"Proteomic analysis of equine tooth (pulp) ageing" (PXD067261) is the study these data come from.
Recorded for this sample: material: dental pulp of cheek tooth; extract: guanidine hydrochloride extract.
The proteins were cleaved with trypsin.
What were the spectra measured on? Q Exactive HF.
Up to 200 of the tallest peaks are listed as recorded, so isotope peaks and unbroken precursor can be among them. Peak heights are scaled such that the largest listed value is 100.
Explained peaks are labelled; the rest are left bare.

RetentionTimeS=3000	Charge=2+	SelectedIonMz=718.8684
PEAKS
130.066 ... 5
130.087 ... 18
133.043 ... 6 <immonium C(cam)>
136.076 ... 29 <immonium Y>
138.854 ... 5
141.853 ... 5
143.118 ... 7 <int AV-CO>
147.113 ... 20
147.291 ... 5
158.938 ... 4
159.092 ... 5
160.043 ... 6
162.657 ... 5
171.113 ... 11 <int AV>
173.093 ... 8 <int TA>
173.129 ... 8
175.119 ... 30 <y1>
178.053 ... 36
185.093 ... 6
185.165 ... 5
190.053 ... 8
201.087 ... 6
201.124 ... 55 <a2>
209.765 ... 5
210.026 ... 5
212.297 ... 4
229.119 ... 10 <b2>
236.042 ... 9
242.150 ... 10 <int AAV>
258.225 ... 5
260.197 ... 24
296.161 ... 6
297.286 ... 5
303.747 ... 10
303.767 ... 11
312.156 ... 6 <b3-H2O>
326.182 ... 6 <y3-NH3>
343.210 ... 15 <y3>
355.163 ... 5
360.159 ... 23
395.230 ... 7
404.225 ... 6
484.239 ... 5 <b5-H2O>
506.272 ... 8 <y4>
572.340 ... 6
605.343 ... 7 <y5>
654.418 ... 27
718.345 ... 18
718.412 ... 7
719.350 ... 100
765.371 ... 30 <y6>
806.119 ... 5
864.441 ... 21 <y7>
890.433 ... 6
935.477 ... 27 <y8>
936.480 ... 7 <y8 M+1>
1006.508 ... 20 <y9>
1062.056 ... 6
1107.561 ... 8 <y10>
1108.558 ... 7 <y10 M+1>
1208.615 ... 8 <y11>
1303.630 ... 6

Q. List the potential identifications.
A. DITTAAVC[Carbamidomethyl]VYPAR (prob. 99%)

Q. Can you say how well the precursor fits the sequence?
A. We calculate m/z 718.8638, so the error is +6.5 ppm.

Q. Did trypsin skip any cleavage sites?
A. No.

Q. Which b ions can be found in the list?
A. b2.

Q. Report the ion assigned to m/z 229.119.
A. The signal at m/z 229.119 is annotated b2: the first 2 residues (DI), charge 1+.